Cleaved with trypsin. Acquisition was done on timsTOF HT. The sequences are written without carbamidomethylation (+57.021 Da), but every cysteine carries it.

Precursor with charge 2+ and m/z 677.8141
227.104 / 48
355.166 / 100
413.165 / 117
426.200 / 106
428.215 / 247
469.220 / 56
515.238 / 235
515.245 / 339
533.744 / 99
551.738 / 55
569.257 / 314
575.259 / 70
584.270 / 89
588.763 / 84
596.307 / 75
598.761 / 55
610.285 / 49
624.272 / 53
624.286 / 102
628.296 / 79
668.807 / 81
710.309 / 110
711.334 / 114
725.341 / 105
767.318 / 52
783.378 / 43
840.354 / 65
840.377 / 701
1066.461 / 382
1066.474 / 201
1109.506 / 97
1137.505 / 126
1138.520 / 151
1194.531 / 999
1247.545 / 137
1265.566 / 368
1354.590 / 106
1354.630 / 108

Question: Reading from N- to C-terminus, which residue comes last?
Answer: Alanine (A).

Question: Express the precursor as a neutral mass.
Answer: The neutral mass is 1353.614 Da, from (m/z − 1.00728) × 2.

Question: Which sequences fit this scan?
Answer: DPSKPDAEPEAGAA
How sure: near certain, 99%

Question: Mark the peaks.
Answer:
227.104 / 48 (int EP)
355.166 / 100 (none)
413.165 / 117 (int PDAE)
426.200 / 106 (int PEAGA)
428.215 / 247 (b(4))
469.220 / 56 (b(9)^2)
515.238 / 235 (none)
515.245 / 339 (y(6))
533.744 / 99 (b(10)^2)
551.738 / 55 (none)
569.257 / 314 (b(11)^2)
575.259 / 70 (none)
584.270 / 89 (none)
588.763 / 84 (b(12)-H2O^2)
596.307 / 75 (int PSKPDA)
598.761 / 55 (none)
610.285 / 49 (none)
624.272 / 53 (none)
624.286 / 102 (b(13)-H2O^2)
628.296 / 79 (none)
668.807 / 81 (p-H2O^2)
710.309 / 110 (none)
711.334 / 114 (b(7))
725.341 / 105 (none)
767.318 / 52 (none)
783.378 / 43 (none)
840.354 / 65 (none)
840.377 / 701 (b(8))
1066.461 / 382 (none)
1066.474 / 201 (b(10))
1109.506 / 97 (none)
1137.505 / 126 (b(11))
1138.520 / 151 (none)
1194.531 / 999 (b(12))
1247.545 / 137 (b(13)-H2O)
1265.566 / 368 (b(13))
1354.590 / 106 (none)
1354.630 / 108 (none)

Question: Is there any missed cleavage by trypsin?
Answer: None present.

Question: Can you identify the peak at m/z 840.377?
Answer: m/z 840.377 represents b(8), namely the first 8 residues (DPSKPDAE), charge 1+.